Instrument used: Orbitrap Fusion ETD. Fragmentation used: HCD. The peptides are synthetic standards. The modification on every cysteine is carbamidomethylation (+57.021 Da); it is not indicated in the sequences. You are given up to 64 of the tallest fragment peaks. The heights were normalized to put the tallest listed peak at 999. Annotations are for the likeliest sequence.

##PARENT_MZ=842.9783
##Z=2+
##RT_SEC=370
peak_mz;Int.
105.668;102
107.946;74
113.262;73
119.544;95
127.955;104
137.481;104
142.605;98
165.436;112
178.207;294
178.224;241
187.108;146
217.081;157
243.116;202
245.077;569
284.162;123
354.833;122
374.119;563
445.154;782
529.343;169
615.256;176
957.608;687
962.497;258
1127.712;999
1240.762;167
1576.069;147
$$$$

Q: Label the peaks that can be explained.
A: 529.343 y4, 957.608 y8, 1127.712 y10 +GI, 245.077 b2 +DE, 374.119 b3 +E, 445.154 b4 +A, 615.256 b6 +IG, 217.081 a2

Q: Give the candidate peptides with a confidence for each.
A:
  DEEAIGILTTILQLR (confidence 99%)